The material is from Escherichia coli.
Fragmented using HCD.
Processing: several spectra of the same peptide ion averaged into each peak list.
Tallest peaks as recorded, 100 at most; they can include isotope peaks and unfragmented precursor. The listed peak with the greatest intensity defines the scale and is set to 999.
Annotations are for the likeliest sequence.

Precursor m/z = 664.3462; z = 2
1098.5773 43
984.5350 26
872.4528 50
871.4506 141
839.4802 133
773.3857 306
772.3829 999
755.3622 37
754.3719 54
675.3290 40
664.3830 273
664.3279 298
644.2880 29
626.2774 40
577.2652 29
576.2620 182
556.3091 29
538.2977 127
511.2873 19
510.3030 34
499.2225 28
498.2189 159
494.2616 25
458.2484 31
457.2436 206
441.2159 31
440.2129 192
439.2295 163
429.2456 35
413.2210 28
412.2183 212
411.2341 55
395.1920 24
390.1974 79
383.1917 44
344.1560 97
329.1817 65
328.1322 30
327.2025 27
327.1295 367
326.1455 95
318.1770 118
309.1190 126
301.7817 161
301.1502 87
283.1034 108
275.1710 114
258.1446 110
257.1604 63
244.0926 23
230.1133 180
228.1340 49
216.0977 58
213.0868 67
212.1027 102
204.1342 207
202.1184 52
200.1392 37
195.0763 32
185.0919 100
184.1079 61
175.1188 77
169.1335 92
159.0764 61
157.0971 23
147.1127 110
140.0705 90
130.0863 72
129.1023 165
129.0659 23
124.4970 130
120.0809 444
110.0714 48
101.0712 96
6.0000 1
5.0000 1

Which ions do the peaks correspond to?
a1 101.0712
y1-H2O 129.1023
y1-NH3 130.0863
y1 147.1127
internal VG 157.0971
internal NL-CO 200.1392
a2 202.1184
b2-H2O 212.1027
b2-NH3 213.0868
internal TN 216.0977
internal NL 228.1340
b2 230.1133
internal DQ 244.0926
y2-H2O 257.1604
y2-NH3 258.1446
y2 275.1710
b3-H2O 326.1455
b3-NH3 327.1295
internal NLV 327.2025
b3-NH3 iso1 328.1322
internal TNL 329.1817
b3 344.1560
internal PVGE 383.1917
y3 390.1974
a4 429.2456
b4-H2O 439.2295
b4-NH3 440.2129
b4-NH3 iso1 441.2159
b4 457.2436
b4 iso1 458.2484
internal PVGED 498.2189
internal PVGED iso1 499.2225
b5-H2O 538.2977
b5 556.3091
y5 576.2620
y5 iso1 577.2652
internal PVGEDQ 626.2774
y6 675.3290
y7-H2O 754.3719
y7-NH3 755.3622
y7 772.3829
y7 iso1 773.3857
y8 871.4506
y8 iso1 872.4528
y9 984.5350
y10 1098.5773

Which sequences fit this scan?
QTNLVPVGEDQK - 99%

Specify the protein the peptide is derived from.
Tryptophan--tRNA ligase (trpS, P00954), residues 140 to 151.

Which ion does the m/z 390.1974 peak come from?
m/z 390.1974 is y3: the last 3 residues (DQK), charge 1+.

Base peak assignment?
The signal at m/z 772.3829 corresponds to y7, namely the last 7 residues (PVGEDQK), charge 1+.

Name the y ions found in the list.
y1, y2, y3, y5, y6, y7, y8, y9 and y10.